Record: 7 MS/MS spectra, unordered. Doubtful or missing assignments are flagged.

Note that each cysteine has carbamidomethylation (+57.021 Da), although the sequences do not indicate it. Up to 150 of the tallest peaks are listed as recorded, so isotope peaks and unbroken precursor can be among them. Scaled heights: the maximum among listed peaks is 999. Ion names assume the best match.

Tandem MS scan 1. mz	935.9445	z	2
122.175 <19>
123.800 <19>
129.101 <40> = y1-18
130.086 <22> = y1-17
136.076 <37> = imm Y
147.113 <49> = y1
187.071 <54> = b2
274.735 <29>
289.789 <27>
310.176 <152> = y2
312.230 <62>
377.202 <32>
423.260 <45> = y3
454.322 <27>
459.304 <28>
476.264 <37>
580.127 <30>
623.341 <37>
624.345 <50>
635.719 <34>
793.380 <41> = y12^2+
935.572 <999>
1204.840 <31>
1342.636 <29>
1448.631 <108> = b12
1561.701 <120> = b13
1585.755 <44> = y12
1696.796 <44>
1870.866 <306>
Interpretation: DAVNEEEFRTQELYK, probability 0.90
Modifications: none
From protein: Eukaryotic translation initiation factor 4 gamma 3 isoform X1 (LOC113495640, A0A7E5VPR5)
Order taken from the database: D1-A2, N4-E12

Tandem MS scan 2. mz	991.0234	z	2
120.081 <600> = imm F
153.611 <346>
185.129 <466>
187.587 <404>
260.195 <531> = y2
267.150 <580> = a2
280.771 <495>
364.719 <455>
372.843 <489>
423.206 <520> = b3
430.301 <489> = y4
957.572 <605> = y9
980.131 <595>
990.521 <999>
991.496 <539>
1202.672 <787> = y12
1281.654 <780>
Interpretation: FFQENLGSTGLTQQAVLK, probability 0.90
Modifications: none
From protein: RRP12-like protein (LOC113502798, A0A7E5WHR7)
Order taken from the database: F1-Q3, E4-L6, G7-T9, G10-Q14, A15-V16, L17-K18

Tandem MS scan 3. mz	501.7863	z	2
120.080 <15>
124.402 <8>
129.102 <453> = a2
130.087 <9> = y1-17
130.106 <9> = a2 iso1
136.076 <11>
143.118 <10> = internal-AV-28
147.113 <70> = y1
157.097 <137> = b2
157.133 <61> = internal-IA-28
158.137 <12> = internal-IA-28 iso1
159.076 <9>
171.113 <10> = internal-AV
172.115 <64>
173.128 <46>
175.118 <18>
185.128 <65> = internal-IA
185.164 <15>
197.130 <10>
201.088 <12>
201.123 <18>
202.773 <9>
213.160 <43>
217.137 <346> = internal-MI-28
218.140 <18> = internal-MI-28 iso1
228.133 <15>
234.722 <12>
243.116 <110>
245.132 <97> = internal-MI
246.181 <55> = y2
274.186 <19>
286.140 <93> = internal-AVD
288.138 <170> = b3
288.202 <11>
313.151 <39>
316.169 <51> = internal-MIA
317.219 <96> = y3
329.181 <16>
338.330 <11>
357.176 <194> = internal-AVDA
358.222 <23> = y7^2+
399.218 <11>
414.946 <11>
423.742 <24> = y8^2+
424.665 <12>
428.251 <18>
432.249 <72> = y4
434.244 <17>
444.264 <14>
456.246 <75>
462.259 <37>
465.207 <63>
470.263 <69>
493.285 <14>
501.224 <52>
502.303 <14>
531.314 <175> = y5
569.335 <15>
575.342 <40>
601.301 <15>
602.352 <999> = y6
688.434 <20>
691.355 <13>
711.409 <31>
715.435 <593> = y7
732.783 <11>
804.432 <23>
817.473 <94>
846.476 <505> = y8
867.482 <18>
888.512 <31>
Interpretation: GVMIAVDAVK, probability 0.50; or GVMLAVDAVK, probability 0.50

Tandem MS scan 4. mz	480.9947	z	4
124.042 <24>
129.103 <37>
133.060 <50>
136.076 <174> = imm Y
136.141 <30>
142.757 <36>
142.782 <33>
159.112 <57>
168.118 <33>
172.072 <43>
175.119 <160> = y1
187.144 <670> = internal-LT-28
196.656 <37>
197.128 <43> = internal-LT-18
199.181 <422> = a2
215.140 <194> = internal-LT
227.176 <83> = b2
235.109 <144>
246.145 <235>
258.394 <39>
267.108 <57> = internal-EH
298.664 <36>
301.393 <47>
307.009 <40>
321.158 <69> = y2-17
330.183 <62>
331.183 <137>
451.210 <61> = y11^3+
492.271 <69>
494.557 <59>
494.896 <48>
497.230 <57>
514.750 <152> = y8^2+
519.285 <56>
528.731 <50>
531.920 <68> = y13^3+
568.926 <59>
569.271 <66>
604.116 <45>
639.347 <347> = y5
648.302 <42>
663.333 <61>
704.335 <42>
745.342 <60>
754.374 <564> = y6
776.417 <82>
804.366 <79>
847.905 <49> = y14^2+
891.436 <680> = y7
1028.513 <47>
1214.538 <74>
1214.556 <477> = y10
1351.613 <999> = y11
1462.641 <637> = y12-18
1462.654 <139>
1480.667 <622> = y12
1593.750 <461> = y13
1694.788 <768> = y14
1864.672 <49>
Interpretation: LLTLEHGEHHDSTLYR, probability 0.99
Modifications: none
From protein: Glycogen debranching enzyme (LOC113495376, A0A7E5VNL0)
Order taken from the database: G7-E8, S12-Y15

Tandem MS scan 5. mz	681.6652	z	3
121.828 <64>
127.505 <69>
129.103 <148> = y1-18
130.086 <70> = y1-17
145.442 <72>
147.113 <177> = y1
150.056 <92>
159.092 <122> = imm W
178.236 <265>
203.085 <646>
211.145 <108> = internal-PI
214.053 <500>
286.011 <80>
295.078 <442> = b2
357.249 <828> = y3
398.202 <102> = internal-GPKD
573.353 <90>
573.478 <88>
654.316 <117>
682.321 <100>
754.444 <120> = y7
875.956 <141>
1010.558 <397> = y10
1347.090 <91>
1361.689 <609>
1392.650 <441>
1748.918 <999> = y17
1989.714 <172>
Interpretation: M[Oxidation]M[Oxidation]PGGVNQWGAQGPKDPIK, probability 0.90
Modifications: oxidation on M1 and oxidation on M2
Order taken from the database: P3-W9, G10-Q12, G13-D16, P17-I18

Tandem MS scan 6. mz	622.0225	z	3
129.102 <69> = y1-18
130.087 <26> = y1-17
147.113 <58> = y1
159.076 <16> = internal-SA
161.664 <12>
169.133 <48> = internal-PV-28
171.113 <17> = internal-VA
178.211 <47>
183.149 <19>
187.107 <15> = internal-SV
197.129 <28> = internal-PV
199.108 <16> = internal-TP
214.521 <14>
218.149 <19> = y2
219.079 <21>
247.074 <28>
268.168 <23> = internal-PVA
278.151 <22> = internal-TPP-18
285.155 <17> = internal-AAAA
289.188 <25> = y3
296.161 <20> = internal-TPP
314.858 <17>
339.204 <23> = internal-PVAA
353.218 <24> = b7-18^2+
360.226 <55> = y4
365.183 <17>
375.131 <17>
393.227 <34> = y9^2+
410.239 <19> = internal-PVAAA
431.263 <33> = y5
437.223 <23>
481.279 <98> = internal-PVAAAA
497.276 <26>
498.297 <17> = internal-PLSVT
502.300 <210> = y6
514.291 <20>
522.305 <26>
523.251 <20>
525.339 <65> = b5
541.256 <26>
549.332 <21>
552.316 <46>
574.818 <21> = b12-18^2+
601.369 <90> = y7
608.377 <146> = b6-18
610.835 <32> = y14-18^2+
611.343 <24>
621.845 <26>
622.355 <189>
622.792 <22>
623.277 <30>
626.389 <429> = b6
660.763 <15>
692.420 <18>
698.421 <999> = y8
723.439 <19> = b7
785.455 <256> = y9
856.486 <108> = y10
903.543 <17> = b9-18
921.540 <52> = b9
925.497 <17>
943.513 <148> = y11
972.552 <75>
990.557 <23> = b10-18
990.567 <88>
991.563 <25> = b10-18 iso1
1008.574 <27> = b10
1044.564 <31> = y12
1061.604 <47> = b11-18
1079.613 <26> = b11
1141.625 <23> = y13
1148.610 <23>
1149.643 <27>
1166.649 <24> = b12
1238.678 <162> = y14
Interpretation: KPLSVTPPTSASPVAAAAAK, probability 0.99
Modifications: none
From protein: Cyclin-K (LOC113500279, A0A7E5W9C4)
Order taken from the database: K1-V5

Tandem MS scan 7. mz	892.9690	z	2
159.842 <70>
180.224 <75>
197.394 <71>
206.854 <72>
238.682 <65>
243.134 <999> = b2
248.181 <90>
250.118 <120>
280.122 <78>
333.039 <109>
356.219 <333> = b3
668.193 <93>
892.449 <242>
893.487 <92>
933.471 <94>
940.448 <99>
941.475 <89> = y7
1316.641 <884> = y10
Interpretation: IELLPYDLQFQMFK, probability 0.90
Modifications: none
Order taken from the database: I1-E2, P5-D7, L8-K14

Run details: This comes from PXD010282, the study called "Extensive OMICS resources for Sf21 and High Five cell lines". Species in the dataset: Spodoptera frugiperda and Trichoplusia ni. Proteins were cut into peptides with trypsin. These are deconvoluted peaks, so an ion of higher charge, the precursor included, can appear at its 1+ m/z.